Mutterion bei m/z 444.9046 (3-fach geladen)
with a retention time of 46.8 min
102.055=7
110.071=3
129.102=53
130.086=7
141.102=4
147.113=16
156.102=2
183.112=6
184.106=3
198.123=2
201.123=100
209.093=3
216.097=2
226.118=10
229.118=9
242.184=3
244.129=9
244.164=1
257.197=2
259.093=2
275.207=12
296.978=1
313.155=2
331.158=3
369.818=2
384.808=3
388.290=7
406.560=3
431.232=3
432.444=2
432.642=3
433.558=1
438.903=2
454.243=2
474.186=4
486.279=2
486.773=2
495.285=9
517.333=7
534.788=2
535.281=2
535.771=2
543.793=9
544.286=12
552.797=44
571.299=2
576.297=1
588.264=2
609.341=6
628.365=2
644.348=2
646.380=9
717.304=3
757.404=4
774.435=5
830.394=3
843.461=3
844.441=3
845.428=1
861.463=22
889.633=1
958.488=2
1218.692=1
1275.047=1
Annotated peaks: 102.06 E immonium; 129.10 y1-H2O; 130.09 y1-NH3; 147.11 y1; 201.12 a2; 216.10 int SQ; 229.12 b2; 242.18 int IK; 244.13 int DK; 257.20 y2-H2O; 259.09 int EE; 275.21 y2; 331.16 int DKS; 388.29 y3; 406.56 y10+++; 431.23 y7++; 438.90 precursor-H2O+++; 486.28 y8-H2O++; 486.77 y8-NH3++; 495.29 y8++; 517.33 y4; 543.79 y9-H2O++; 544.29 y9-NH3++; 552.80 y9++; 609.34 y10++; 628.37 y5-H2O; 646.38 y5; 757.40 y6-NH3; 774.44 y6; 843.46 y7-H2O; 844.44 y7-NH3; 861.46 y7
Match: DLDKSQEEIKK
Estimated confidence: 0.99
Lower-ranked matches: none
Calculated mass: 1331.6933 Da
Backbone bonds with an ion: 10 of 10
From protein: Protein 4.1 (EPB41, P11171)
Taxon: Homo sapiens

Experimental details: The sample was obtained from Homo sapiens. Note that fragmentation was by HCD.